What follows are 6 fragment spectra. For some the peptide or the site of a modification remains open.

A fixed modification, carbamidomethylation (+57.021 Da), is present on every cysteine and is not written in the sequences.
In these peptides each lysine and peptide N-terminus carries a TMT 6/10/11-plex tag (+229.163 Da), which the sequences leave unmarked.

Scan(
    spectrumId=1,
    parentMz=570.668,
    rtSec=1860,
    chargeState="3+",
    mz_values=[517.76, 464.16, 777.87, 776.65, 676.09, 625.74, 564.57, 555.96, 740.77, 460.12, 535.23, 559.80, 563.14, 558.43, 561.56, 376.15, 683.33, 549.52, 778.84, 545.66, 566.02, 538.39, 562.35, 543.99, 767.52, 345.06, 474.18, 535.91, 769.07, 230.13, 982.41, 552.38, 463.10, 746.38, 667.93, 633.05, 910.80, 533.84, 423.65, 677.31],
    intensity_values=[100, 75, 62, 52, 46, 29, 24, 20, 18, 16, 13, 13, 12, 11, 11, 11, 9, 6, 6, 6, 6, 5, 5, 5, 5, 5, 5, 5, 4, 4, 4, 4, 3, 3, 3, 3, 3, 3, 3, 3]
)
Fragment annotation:
ion	m/z
b1	345.06
y1	376.15
b2	460.12
y4^2	474.18
y5^2	517.76
precursor-H2O^3	564.57
y7^2	625.74
b8^2	667.93
b4	676.09
y8^2	683.33
First choice: DDTDSTLKK
Assignment confidence: 0.99
Mods: only the fixed ones; Calculated monoisotopic mass: 1708.9816 Da; Bonds covered: 5 of 8; Taxon: Mus musculus

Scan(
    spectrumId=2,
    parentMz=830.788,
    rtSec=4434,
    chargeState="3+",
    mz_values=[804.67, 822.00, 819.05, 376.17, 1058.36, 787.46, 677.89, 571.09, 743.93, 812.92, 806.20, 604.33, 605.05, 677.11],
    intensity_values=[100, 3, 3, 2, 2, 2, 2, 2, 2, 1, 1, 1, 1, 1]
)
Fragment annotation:
ion	m/z
y1	376.17
y3	604.33
b13-H2O^2	822.00
First choice: QNVPVINITYDSSPEEVK
Assignment confidence: 0.60

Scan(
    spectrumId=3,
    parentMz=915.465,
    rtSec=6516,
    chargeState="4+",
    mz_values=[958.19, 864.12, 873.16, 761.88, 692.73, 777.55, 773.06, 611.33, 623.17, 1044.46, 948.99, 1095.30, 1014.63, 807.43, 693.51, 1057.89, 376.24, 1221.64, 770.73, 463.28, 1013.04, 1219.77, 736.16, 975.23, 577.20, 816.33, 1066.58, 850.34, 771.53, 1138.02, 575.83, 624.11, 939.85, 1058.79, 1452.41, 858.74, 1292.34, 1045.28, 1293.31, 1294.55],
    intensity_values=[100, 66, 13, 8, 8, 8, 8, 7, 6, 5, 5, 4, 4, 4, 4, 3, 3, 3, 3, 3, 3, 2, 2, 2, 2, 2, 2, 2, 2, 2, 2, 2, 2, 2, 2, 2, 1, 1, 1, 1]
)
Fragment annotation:
ion	m/z
y1	376.24
y2	463.28
b3	577.20
y3	623.17
y3 M+1	624.11
b10^2	692.73
y4	736.16
y12^2	777.55
y5-NH3	850.34
b13^2	873.16
y15-H2O^2	948.99
y15^2	958.19
b16-H2O^2	1044.46
y17^2	1057.89
y18^2	1138.02
y19^2	1219.77
b9	1221.64
First choice: SLFPVVDYAYCSIPTYPSGQIGFMLCSK
Assignment confidence: 0.90
Mods: only the fixed ones; Calculated monoisotopic mass: 3657.8327 Da; Bonds covered: 10 of 27; Taxon: Mus musculus

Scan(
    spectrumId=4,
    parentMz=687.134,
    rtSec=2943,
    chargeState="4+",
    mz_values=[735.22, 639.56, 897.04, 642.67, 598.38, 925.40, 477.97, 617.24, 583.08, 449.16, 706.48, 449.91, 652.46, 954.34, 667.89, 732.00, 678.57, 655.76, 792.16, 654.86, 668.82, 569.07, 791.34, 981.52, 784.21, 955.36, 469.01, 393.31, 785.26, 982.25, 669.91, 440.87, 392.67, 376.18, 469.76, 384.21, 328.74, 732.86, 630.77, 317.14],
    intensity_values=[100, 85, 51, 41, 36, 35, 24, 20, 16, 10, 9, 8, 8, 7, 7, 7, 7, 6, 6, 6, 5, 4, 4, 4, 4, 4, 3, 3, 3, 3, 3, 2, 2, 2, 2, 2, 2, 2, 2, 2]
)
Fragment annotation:
ion	m/z
b1	317.14
b7^2	449.16
b8^2	477.97
b10^2	583.08
y17^3	598.38
y18^3	617.24
y12^2	642.67
b12^2	667.89
y13^2	706.48
b13^2	732.00
y14^2	735.22
b6	784.21
y15^2	791.34
y18^2	925.40
b8	954.34
b8 M+1	955.36
y19^2	981.52
First choice: SPGQGQLGPLLGQPQPRPPPQGGPR
Assignment confidence: 0.90
Mods: only the fixed ones; Calculated monoisotopic mass: 2744.5037 Da; Bonds covered: 8 of 24; Taxon: Mus musculus

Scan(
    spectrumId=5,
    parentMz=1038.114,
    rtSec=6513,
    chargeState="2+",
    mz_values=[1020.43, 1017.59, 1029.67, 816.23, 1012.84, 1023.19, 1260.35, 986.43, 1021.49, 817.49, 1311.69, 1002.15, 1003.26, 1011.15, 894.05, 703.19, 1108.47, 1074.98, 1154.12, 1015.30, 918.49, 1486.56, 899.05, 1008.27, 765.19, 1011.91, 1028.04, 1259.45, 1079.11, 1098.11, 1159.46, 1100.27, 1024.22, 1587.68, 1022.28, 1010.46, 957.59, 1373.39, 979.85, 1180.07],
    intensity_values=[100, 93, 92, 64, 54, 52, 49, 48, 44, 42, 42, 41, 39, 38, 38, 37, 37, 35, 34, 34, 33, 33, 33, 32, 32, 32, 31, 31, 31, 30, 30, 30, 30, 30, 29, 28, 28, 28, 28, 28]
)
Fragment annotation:
ion	m/z
b4	703.19
y4	765.19
b5	816.23
y8	1259.45
First choice: FNVLLTTYEYIIK
Assignment confidence: 0.90
Mods: only the fixed ones; Calculated monoisotopic mass: 2074.2120 Da; Bonds covered: 3 of 12

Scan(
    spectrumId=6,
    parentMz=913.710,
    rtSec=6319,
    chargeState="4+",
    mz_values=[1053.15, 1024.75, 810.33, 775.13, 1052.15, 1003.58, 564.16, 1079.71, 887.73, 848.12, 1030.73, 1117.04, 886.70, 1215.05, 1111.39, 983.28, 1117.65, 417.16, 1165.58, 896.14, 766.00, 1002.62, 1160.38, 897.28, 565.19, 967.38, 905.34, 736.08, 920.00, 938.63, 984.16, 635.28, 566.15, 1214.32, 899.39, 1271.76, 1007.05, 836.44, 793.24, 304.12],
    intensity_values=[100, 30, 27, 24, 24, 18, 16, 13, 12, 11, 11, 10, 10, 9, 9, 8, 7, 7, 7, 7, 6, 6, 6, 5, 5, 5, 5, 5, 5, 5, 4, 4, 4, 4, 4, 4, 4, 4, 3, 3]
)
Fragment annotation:
ion	m/z
y2	304.12
y3	417.16
y4	564.16
y4 M+1	565.19
y5	635.28
y13^2	775.13
b13^2	836.44
b15^2	938.63
y8	983.28
y8 M+1	984.16
b17^2	1052.15
y9	1111.39
b20^2	1215.05
First choice: VFGCDLGEHLLNSGFEVPQVLQSCTAFIER
Assignment confidence: 0.90
Mods: only the fixed ones; Calculated monoisotopic mass: 3650.8064 Da; Bonds covered: 10 of 29; Taxon: Mus musculus

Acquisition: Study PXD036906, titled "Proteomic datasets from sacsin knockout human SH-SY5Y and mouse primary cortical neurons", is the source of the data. Species: Mus musculus. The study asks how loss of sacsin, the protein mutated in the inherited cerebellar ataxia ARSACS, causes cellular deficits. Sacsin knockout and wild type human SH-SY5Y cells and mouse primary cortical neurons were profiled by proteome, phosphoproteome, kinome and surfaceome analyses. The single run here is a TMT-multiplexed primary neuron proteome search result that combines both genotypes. Digestion was done with trypsin. Fragmented using CID. Fragment tolerance: 0.5 m/z.